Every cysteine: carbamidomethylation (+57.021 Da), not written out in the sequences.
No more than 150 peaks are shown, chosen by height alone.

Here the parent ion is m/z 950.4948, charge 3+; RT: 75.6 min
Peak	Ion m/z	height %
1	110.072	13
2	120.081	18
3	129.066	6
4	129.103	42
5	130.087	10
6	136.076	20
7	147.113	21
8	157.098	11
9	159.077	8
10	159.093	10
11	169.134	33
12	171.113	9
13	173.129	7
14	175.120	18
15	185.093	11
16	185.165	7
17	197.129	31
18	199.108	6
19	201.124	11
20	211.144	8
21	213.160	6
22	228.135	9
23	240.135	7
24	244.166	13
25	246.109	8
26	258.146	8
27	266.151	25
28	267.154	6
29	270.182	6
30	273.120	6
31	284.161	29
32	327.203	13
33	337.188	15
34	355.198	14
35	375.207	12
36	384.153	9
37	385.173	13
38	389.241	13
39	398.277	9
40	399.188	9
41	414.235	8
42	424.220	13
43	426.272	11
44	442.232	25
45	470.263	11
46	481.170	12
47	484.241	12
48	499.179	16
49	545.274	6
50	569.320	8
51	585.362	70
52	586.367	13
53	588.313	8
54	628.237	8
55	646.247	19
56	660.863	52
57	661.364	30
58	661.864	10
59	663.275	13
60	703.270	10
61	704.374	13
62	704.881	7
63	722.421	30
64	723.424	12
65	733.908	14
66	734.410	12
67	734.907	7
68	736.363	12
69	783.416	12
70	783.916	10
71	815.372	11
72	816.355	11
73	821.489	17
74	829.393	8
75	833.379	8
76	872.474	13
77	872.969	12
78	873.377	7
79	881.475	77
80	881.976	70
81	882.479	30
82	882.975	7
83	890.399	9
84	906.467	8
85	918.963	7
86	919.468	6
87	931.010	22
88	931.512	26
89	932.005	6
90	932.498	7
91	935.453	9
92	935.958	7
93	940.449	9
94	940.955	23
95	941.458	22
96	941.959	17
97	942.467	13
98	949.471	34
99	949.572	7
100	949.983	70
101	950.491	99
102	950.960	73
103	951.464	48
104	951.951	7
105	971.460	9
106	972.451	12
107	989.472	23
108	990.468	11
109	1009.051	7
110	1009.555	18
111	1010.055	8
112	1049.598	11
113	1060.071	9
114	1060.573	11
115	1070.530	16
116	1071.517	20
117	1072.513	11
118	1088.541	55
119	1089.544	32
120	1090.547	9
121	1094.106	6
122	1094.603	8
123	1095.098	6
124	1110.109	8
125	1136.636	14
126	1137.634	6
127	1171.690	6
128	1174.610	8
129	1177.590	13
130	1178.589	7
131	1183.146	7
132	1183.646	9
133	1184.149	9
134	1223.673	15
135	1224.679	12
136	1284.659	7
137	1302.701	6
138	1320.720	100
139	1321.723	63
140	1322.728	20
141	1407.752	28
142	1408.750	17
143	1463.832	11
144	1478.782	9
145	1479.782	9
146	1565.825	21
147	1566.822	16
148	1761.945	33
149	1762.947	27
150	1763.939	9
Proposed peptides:
1. GAGSENFGLGVVPVSASPSSVEVHPVLEK (very high, 99%)
Mods: none | Share of listed intensity explained: 69% | Cleavages seen: 19 of 28 | Source protein: YTH domain-containing family protein 3 (YTHDF3, Q7Z739) | Protein positions: 369-397
Ions assigned:
110.072,Imm-H
120.081,Imm-F
129.066,b2
129.103,y1-H2O
130.087,y1-NH3
147.113,y1
157.098,int. GV
159.077,int. SA
169.134,int. VP-CO
171.113,int. GL
185.093,int. SP
185.165,int. VL-CO
197.129,int. VP
213.160,int. VL
228.135,int. GLG
246.109,int. SAS
258.146,y2-H2O
266.151,int. PVS-H2O
267.154,int. PVS-H2O isotope
270.182,int. LGV
273.120,b4
284.161,int. PVS
327.203,int. GLGV
355.198,int. PVSA
375.207,int. FGLG
384.153,b5-H2O
389.241,y3
442.232,int. PVSAS
499.179,b6-NH3
585.362,y5
586.367,y5 isotope
646.247,b7-NH3
660.863,y12++
661.364,y12++ isotope
661.864,y12++ 2nd isotope
663.275,b7
703.270,b8-NH3
704.374,y13++
704.881,y13++ isotope
722.421,y6
723.424,y6 isotope
783.416,y15++
783.916,y15++ isotope
815.372,b9-H2O
816.355,b9-NH3
821.489,y7
833.379,b9
872.474,y17-H2O++
872.969,y17-H2O++ isotope
873.377,b10-NH3
881.475,y17++
881.976,y17++ isotope
882.479,y17++ 2nd isotope
882.975,y17++ 3rd isotope
890.399,b10
931.010,y18++
931.512,y18++ isotope
950.491,p+++
971.460,b11-H2O
972.451,b11-NH3
989.472,b11
990.468,b11 isotope
1009.051,y20++
1049.598,y9
1070.530,b12-H2O
1071.517,b12-NH3
1072.513,b12-NH3 isotope
1088.541,b12
1089.544,b12 isotope
1090.547,b12 2nd isotope
1094.106,y22++
1094.603,y22++ isotope
1095.098,y22++ 2nd isotope
1136.636,y10
1137.634,y10 isotope
1223.673,y11
1224.679,y11 isotope
1284.659,b14
1302.701,y12-H2O
1320.720,y12
1321.723,y12 isotope
1322.728,y12 2nd isotope
1407.752,y13
1408.750,y13 isotope
1478.782,y14
1479.782,y14 isotope
1565.825,y15
1566.822,y15 isotope
1761.945,y17
1762.947,y17 isotope
1763.939,y17 2nd isotope

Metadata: The biological source of the sample is Homo sapiens. The sample: material: bladder tissue; method: LC-MS/MS, Q Exactive HF. Tandem mass spectra were obtained by HCD.